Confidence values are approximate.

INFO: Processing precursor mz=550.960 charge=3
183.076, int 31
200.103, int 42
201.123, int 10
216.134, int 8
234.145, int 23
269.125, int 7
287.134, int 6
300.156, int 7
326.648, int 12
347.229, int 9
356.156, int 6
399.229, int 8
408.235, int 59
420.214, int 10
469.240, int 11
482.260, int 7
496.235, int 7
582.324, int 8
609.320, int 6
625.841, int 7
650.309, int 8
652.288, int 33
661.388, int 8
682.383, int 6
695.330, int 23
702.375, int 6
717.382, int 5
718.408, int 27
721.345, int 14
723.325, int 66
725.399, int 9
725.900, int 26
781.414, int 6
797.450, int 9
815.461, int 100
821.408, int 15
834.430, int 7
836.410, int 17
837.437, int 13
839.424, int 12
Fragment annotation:
234.145 y2+
347.229 y3+
661.388 y6+
718.408 y7+
815.461 y8+
408.235 y8++
200.103 b2+
287.134 b3+
652.288 b6+
723.325 b7+
836.410 b8+
216.134 y2-H2O+
797.450 y8-H2O+
399.229 y8-H2O++
717.382 y14-H2O++
781.414 y15-H2O++
183.076 b2-NH3+
269.125 b3-H2O+
695.330 a7+
201.123 internal SI
356.156 internal PGSN
469.240 internal PGSNL
582.324 internal PGSNLL
Proposed sequence: AQSIIDALPGSNLLSK plus an aluminium ion in place of three protons (+23.958 Da), site not determined (highly likely)
Protein match: ATP synthase subunit 4 (CTHT_0003360, G0RZL3); Position in protein: 51-66; Species: Chaetomium thermophilum; Precursor neutral mass: 1649.858 Da

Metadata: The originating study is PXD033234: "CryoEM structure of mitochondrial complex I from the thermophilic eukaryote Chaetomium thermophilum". The sample was sourced from Thermochaetoides thermophila. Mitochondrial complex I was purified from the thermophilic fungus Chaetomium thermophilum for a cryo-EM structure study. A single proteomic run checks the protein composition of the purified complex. Sample conditions: material: purified mitochondrial complex I. Protease used: trypsin. How were the spectra acquired? On Orbitrap Fusion Lumos, using HCD.